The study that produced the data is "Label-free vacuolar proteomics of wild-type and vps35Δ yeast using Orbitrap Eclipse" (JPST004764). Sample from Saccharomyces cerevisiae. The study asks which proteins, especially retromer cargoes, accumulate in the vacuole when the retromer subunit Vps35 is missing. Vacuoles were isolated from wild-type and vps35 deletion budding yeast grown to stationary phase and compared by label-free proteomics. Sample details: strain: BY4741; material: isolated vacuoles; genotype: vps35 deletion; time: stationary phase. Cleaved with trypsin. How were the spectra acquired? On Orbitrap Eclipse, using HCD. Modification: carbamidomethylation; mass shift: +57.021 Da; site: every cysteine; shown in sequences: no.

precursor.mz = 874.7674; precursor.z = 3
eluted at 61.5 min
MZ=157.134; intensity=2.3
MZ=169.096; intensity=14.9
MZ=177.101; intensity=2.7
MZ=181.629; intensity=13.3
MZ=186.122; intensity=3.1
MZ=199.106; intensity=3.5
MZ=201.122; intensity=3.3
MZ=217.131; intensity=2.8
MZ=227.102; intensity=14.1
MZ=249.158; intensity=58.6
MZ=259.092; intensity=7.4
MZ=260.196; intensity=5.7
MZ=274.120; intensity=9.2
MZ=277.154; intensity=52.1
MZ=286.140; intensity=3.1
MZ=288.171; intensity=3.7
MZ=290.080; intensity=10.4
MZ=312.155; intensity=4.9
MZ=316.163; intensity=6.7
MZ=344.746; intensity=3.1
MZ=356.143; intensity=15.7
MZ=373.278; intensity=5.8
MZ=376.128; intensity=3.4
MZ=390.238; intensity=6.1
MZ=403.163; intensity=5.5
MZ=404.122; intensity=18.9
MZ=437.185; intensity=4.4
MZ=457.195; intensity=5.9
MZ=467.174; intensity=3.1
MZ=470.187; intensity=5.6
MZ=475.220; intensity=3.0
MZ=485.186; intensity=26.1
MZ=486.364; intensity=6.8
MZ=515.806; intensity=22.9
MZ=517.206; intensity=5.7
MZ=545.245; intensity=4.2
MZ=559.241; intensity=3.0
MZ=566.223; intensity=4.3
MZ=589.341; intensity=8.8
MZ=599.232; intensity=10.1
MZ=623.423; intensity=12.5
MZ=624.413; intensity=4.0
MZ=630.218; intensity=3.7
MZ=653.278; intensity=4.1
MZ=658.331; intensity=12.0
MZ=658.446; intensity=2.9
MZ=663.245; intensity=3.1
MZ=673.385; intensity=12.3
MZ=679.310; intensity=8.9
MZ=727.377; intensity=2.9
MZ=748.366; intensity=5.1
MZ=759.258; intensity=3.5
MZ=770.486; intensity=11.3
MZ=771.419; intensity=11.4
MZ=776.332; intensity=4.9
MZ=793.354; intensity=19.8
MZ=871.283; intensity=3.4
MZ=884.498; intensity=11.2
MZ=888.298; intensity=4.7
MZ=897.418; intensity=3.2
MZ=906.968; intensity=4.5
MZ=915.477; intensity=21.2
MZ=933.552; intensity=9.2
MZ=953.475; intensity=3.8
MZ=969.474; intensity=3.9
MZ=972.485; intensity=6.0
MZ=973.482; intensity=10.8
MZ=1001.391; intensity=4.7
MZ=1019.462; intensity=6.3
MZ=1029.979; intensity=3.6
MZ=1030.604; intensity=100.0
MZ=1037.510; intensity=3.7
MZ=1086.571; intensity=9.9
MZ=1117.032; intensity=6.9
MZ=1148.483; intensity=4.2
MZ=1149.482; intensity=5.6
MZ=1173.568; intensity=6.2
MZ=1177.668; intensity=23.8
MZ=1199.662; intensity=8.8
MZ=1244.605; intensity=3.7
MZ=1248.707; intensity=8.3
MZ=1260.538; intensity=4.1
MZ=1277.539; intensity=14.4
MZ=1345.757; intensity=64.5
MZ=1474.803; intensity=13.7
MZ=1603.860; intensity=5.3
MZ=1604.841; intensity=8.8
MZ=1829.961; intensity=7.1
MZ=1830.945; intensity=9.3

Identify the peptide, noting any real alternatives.
LYICENPEEEPAFPYFHLLLK, 99%

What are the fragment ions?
{"169.096": "int PA", "199.106": "int PE-CO", "227.102": "int PE", "249.158": "a2", "259.092": "int EE", "260.196": "y2", "274.120": "int IC", "277.154": "b2", "290.080": "int CE", "316.163": "int PAF", "356.143": "int PEE", "373.278": "y3", "390.238": "b3", "403.163": "int ICE", "404.122": "int CEN", "437.185": "int YIC", "470.187": "int ENPE", "485.186": "int PEEE", "486.364": "y4", "515.806": "y8 2+", "517.206": "int ICEN", "545.245": "int PYFH", "566.223": "int YICE", "589.341": "y9 2+", "623.423": "y5", "653.278": "int PEEEPA", "658.331": "int PYFHL", "673.385": "y11 2+", "679.310": "b5", "770.486": "y6", "771.419": "int PYFHLL", "776.332": "b6-NH3", "793.354": "b6", "906.968": "y15-NH3 2+", "915.477": "y15 2+", "933.552": "y7", "972.485": "y16 2+", "1030.604": "y8", "1117.032": "y18 2+", "1148.483": "b9", "1149.482": "b9 iso1", "1173.568": "y19 2+", "1177.668": "y9", "1248.707": "y10", "1277.539": "b10", "1345.757": "y11", "1474.803": "y12", "1603.860": "y13", "1829.961": "y15"}

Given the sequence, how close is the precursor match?
The calculated m/z equals 874.7698; accordingly, the error equals -2.8 ppm.

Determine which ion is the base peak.
The ion y8 accounts for m/z 1030.604: the last 8 residues (PYFHLLLK), charge 1+.